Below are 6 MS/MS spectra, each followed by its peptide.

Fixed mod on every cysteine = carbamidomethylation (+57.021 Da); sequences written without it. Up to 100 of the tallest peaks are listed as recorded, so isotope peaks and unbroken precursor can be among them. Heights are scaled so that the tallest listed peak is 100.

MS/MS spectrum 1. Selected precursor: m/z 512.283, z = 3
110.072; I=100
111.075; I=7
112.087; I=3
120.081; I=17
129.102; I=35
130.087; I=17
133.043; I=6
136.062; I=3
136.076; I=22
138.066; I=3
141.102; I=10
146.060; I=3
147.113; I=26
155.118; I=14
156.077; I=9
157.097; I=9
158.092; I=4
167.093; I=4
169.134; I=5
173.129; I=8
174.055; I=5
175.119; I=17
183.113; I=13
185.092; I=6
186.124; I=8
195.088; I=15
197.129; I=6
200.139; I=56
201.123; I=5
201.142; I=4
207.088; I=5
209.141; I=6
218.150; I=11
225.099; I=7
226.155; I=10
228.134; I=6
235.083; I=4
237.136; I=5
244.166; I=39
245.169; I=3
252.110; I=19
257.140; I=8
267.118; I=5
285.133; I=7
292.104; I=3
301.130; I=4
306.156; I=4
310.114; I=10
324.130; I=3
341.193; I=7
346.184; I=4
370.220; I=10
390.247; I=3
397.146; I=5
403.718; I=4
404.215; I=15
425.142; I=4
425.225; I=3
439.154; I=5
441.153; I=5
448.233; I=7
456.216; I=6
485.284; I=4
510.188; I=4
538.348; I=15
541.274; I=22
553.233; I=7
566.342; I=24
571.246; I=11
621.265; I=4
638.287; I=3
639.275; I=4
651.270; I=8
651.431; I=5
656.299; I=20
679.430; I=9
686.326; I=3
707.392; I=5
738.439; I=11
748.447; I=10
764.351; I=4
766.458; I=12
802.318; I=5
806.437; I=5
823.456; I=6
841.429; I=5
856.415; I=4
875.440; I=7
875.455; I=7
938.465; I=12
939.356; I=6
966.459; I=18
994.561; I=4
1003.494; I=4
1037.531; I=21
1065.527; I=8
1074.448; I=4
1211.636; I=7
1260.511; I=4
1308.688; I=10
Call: NVRPVLSLN(deam)HGEAK [confident, 99%]
Modifications: deamidation on N9 | Molecular formula: C66H111N21O21 | Intensity explained: 44% | Backbone bonds with an ion: 9 of 13 | Taxon: Spodoptera frugiperda
Peaks accounted for: 110.072 Imm-H, 200.139 y2-H2O+, 129.102 y1-H2O+, 147.113 y1+, 566.342 b5+, 541.274 y5+, 656.299 y6+, 130.087 y1-NH3+, 538.348 a5+, 404.215 y4+, 766.458 b7+, 218.150 y2+, 370.220 b3+, 310.114 int. N(deam)HG, 748.447 b7-H2O+, 679.430 b6+, 186.124 a2+, 111.075 Imm-H M+1, 651.431 a6+, 201.123 y2-NH3+, 856.415 y8+, 639.275 y6-NH3+, 201.142 y2-H2O+ M+1, 994.561 b9+, 112.087 Imm-R-NH3, 638.287 y6-H2O+, 324.130 int. HGE

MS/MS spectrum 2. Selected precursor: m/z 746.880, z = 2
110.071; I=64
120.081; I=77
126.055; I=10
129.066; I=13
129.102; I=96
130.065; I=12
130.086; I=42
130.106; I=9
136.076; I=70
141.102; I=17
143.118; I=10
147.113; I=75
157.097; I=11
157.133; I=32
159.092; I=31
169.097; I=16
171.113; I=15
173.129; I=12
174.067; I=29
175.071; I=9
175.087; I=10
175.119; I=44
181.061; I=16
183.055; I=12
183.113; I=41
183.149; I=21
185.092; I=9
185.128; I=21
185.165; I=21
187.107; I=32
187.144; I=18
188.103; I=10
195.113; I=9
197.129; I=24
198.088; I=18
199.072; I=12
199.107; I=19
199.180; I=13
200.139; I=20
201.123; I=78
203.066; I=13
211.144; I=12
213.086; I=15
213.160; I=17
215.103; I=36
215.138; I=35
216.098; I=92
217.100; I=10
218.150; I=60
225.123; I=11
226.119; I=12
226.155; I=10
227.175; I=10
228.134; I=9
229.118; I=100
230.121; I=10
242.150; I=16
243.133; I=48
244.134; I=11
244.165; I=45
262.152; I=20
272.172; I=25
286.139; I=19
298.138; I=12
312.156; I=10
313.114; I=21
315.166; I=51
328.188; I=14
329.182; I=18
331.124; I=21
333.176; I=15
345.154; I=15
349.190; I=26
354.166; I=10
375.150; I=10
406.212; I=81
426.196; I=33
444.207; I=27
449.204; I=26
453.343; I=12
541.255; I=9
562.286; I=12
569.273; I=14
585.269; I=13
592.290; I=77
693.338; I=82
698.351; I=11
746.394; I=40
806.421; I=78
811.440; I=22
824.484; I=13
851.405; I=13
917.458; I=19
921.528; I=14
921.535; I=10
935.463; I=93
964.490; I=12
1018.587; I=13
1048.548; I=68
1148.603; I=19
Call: LDSQLELTWGMAK selected as M+1 [confident, 99%]
Modifications: none | Molecular formula: C66H106N16O21S | Intensity explained: 43% | Backbone bonds with an ion: 10 of 12
Peaks accounted for: 229.118 b2+, 129.102 y1-H2O+, 935.463 y8+, 693.338 y6+, 406.212 y4+, 806.421 y7+, 201.123 a2+, 592.290 y5+, 147.113 y1+, 1048.548 y9+, 218.150 y2+, 130.086 y1-NH3+, 426.196 b4-H2O+, 159.092 Imm-W, 444.207 b4+, 349.190 y3+, 313.114 int. DSQ-H2O, 331.124 int. DSQ, 200.139 y2-H2O+, 917.458 y8-H2O+, 329.182 int. SQL, 345.154 int. TWG, 298.138 b3-H2O+, 230.121 b2+ M+1, 375.150 int. WGM, 130.106 y1-H2O+ M+1

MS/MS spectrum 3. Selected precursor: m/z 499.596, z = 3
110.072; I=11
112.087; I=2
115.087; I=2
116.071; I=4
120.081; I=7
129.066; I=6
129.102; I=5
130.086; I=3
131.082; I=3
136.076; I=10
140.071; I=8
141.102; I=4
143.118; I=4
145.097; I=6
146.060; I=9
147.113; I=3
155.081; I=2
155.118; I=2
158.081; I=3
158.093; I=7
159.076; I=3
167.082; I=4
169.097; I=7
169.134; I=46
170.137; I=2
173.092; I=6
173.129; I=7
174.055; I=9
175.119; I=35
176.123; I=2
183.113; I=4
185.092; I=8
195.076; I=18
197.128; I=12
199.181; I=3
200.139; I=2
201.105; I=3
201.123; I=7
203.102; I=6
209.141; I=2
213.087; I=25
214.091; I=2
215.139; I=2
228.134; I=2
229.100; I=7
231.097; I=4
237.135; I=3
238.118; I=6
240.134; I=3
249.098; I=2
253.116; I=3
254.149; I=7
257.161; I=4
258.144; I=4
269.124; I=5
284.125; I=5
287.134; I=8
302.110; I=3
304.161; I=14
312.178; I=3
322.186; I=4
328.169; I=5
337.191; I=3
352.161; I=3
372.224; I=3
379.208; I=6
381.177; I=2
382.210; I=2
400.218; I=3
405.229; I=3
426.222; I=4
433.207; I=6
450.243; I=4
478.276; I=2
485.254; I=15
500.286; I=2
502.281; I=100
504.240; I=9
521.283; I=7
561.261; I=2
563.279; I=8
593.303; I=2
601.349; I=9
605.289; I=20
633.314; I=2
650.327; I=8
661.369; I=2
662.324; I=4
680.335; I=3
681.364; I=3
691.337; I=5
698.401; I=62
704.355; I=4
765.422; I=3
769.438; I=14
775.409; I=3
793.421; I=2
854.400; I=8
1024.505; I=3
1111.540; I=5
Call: ASLLSGLYQHNHR selected as M+1 [fairly confident, 90%]
Modifications: none | Molecular formula: C65H102N22O19 | Intensity explained: 17% | Backbone bonds with an ion: 9 of 12
Peaks accounted for: 175.119 y1+, 110.072 Imm-H, 136.076 Imm-Y, 504.240 y8-NH3++, 854.400 y6+, 563.279 y4+, 254.149 b3-H2O+, 158.093 y1-NH3+, 691.337 y5+, 1111.540 y9+, 704.355 y12-NH3++, 426.222 y3+, 1024.505 y8+, 159.076 b2+, 131.082 a2+, 312.178 y2+, 176.123 y1+ M+1, 112.087 Imm-R-NH3

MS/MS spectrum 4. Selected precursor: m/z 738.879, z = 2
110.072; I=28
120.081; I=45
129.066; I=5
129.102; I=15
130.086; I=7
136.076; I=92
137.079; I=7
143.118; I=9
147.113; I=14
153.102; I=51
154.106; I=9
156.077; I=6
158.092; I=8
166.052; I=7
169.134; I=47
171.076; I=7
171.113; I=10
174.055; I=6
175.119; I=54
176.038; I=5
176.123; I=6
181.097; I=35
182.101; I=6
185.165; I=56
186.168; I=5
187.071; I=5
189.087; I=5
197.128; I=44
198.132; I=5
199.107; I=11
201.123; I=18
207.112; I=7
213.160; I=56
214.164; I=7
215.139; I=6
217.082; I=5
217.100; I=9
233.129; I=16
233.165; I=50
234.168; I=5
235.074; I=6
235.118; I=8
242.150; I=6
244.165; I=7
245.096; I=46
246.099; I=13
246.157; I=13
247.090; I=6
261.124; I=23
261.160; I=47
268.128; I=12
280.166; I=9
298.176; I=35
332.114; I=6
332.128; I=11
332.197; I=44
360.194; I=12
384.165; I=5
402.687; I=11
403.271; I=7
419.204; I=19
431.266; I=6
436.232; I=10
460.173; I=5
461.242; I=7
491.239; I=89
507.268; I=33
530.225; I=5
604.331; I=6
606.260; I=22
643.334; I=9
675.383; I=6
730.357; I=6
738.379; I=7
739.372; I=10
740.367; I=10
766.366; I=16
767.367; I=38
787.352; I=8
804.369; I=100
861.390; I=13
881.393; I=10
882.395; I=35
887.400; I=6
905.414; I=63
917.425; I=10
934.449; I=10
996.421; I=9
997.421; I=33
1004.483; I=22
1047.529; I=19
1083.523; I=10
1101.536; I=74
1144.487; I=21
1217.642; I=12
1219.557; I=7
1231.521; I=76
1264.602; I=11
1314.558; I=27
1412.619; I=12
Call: LVYPVTPTN(deam)GMQR [confident, 99%]
Modifications: deamidation on N9 | Molecular formula: C65H105N17O20S | Intensity explained: 37% | Backbone bonds with an ion: 7 of 12
Peaks accounted for: 804.369 y7+, 136.076 Imm-Y, 491.239 y4+, 1101.536 y10+, 905.414 y8+, 185.165 a2+, 213.160 b2+, 175.119 y1+, 298.176 int. PVT, 1004.483 y9+, 360.194 int. VYP, 1264.602 y11+, 402.687 y7++, 1083.523 y10-H2O+, 280.166 int. PVT-H2O, 158.092 y1-NH3+, 461.242 int. YPVT, 214.164 b2+ M+1, 137.079 Imm-Y M+1, 887.400 y8-H2O+, 176.123 y1+ M+1, 186.168 a2+ M+1

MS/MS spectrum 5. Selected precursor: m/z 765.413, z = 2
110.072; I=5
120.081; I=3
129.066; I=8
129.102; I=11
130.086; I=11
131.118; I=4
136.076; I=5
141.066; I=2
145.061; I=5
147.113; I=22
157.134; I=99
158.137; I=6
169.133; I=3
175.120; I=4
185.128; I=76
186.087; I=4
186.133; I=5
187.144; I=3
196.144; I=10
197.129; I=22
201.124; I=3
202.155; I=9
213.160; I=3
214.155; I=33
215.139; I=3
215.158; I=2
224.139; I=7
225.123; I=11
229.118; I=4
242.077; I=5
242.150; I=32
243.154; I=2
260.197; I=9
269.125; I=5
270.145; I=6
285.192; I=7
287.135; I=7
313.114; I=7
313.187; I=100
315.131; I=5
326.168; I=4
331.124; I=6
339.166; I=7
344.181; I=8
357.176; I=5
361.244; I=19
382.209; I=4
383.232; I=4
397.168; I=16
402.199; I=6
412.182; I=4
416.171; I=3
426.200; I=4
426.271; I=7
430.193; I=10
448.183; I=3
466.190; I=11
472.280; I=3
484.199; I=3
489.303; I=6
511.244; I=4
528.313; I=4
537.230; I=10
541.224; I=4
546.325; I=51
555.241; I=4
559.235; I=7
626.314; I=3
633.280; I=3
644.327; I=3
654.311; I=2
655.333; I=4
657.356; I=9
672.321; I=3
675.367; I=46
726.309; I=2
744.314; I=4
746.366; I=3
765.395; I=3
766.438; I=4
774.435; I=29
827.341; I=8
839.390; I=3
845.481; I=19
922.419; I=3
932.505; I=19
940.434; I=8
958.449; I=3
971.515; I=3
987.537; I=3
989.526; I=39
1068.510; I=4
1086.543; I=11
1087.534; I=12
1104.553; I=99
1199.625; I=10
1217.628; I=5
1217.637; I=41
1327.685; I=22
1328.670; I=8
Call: ALQLN(deam)GSAVEGQTIK [confident, 99%]
Modifications: deamidation on N5 | Molecular formula: C65H112N18O24 | Intensity explained: 77% | Backbone bonds with an ion: 13 of 14 | Taxon: Spodoptera frugiperda
Peaks accounted for: 313.187 b3+, 157.134 a2+, 1104.553 y11+, 185.128 b2+, 546.325 y5+, 675.367 y6+, 1217.637 y12+, 989.526 y10+, 214.155 int. LQ-CO, 242.150 int. LQ, 774.435 y7+, 147.113 y1+, 197.129 int. TI-H2O, 1327.685 y13-H2O+, 845.481 y8+, 361.244 y3+, 932.505 y9+, 1087.534 y11-NH3+, 129.102 y1-H2O+, 1086.543 y11-H2O+, 130.086 y1-NH3+, 1199.625 y12-H2O+, 260.197 y2+, 657.356 y6-H2O+, 1328.670 y13-NH3+, 285.192 a3+, 426.271 b4+, 287.135 int. GQT, 158.137 a2+ M+1, 331.124 int. N(deam)GSA, 489.303 y4+, 186.133 b2+ M+1, 269.125 int. GQT-H2O, 315.131 int. EGQ, 145.061 int. GS, 357.176 int. QLN(deam), 528.313 y5-H2O+, 229.118 int. LN(deam), 186.087 int. GQ, 187.144 int. TI-CO, 215.139 int. TI, 201.124 int. LN(deam)-CO, 472.280 y4-NH3+, 971.515 y10-H2O+, 215.158 int. LQ-CO M+1, 243.154 int. LQ M+1

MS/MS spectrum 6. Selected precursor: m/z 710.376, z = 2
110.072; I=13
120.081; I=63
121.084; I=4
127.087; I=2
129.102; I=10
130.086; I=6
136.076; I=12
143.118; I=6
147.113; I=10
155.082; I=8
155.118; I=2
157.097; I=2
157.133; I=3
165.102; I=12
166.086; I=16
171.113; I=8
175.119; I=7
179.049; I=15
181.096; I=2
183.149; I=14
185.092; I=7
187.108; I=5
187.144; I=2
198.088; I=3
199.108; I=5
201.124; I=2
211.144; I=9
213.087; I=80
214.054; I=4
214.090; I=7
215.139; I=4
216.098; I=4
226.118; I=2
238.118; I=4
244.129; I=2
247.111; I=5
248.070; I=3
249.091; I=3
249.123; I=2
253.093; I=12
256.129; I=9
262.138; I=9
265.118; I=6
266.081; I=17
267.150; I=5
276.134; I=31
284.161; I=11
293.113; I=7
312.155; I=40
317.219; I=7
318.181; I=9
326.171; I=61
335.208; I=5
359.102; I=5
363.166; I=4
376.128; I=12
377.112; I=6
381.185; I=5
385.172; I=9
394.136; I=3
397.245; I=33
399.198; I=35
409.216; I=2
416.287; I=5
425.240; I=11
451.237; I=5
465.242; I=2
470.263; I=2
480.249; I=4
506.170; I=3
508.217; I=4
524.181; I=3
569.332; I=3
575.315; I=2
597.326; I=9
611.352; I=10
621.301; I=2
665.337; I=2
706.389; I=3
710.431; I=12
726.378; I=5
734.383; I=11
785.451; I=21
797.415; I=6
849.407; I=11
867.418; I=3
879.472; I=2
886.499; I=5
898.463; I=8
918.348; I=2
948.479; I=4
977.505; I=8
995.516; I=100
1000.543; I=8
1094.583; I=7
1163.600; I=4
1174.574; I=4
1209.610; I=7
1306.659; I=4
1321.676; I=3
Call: LPDVPTADLVHDK [confident, 99%]
Modifications: none | Molecular formula: C63H102N16O21 | Intensity explained: 42% | Backbone bonds with an ion: 11 of 12
Peaks accounted for: 995.516 y9+, 326.171 b3+, 312.155 int. PDV, 399.198 y3+, 397.245 a4+, 183.149 a2+, 110.072 Imm-H, 425.240 b4+, 129.102 y1-H2O+, 611.352 y5+, 147.113 y1+, 211.144 b2+, 262.138 y2+, 385.172 int. PTAD, 597.326 int. PTADLV, 977.505 y9-H2O+, 898.463 y8+, 1094.583 y10+, 1209.610 y11+, 797.415 y7+, 130.086 y1-NH3+, 726.378 y6+, 381.185 y3-H2O+, 1306.659 y12+, 244.129 y2-H2O+

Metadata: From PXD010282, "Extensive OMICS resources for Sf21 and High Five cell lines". The study's record names Spodoptera frugiperda and Trichoplusia ni. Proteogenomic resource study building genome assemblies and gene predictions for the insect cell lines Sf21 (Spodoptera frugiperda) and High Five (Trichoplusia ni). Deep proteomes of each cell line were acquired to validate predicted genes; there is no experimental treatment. Protease used: trypsin. The software merged each recognised isotope cluster into one peak at charge 1.